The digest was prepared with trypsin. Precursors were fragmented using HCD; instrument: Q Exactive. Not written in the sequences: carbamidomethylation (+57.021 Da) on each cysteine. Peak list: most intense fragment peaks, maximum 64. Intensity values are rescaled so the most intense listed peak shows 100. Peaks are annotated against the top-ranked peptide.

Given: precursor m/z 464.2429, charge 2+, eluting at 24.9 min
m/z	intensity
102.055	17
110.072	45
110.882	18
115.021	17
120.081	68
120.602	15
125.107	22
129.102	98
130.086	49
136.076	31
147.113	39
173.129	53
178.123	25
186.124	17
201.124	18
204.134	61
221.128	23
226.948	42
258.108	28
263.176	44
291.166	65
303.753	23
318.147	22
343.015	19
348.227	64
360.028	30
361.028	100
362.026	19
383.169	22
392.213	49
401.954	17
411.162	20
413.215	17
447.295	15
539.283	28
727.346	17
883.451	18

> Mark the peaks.
y1+	147.113
y2+	204.134
y3+	291.166
y4+	392.213
y5+	539.283
b2+	201.124
y1-H2O+	129.102
y1-NH3+	130.086
y2-H2O+	186.124
a2+	173.129
Imm-F	120.081

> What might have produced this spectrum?
LSSTFTSGK, high, 99%

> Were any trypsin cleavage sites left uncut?
None were missed.